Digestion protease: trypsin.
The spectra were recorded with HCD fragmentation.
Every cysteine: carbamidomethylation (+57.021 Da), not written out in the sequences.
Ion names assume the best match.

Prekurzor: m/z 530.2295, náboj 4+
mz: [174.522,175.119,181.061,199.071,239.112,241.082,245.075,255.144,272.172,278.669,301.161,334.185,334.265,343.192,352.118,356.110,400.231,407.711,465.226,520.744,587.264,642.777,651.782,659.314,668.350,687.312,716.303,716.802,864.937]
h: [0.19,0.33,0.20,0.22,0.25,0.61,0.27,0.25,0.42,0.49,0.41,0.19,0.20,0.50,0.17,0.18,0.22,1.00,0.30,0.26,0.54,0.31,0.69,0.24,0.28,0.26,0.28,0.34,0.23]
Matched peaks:
175.119  y1
272.172  y2
400.231  y3
278.669  y4(2+)
343.192  y5(2+)
407.711  y6(2+)
465.226  y7(2+)
587.264  y9(2+)
651.782  y10(2+)
716.303  y11(2+)
301.161  b3
687.312  b6
255.144  y2-17
668.350  y5-17
334.185  y5-18(2+)
520.744  y8-18(2+)
642.777  y10-18(2+)
659.314  a6
245.075  internal-ED
716.802  y11(2+) iso1
Match: GSRQEEEEDEDEERQPR (prob. 0.99)
PTMs: none; Precursor mass error: -0.2 ppm; Explained intensity: 77%; Backbone bonds with an ion: 11 of 16; Observed mass: 2116.889 Da; Order not shown by the fragments: G1-R3, Q4-E6, D9-E10